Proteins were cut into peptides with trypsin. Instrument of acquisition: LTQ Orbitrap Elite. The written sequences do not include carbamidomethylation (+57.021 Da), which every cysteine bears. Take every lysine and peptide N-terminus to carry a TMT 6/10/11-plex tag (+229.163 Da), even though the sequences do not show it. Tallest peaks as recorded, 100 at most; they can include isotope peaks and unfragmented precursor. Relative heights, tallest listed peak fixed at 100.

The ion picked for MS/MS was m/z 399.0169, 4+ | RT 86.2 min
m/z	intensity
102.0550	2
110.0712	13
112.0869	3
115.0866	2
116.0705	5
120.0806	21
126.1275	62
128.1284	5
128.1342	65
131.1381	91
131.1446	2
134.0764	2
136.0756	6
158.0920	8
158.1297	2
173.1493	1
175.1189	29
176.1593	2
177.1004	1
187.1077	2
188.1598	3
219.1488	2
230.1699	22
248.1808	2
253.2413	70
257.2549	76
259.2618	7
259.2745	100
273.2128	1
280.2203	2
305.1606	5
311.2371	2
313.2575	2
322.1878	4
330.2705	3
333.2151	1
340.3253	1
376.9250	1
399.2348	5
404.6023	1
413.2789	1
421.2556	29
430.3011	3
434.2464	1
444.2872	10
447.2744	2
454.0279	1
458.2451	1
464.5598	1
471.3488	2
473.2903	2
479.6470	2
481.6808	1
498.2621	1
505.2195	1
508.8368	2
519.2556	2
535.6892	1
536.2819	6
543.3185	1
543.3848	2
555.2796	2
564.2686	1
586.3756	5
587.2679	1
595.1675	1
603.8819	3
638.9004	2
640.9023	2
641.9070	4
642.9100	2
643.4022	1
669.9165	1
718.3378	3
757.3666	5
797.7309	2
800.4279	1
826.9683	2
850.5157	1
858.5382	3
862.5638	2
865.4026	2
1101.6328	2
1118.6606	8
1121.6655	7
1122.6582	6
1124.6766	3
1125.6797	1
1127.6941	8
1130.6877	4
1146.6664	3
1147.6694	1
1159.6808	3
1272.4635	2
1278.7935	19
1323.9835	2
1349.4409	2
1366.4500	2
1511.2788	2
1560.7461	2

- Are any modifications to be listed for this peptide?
  No modifications to list.

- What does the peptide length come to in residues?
  7 amino acid residues.

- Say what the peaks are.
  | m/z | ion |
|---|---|
| 175.1189 | y1+ +R |
| 322.1878 | y2+ +F |
| 421.2556 | y3+ +V |
| 536.2819 | y4+ +D |
| 447.2744 | y5++ +K |
| 158.0920 | y1-NH3+ |
| 305.1606 | y2-NH3+ |
| 519.2556 | y4-NH3+ |
| 112.0869 | imm R-NH3 |
| 120.0806 | imm F |
| 230.1699 | whole tag |
| 126.1275 | reporter |
| 128.1284 | reporter |
| 128.1342 | reporter |
| 131.1381 | reporter |
| 131.1446 | reporter |

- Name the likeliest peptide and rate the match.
  KLKDVFR
Posterior probability: 99%

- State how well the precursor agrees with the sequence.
  Theoretical m/z = 399.0168, thus error = +0.2 ppm.

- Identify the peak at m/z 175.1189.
  mz=175.1189; ion=y1+; description=the last residue (R), charge 1+

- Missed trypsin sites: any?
  It contains 2, located after K1 and K3.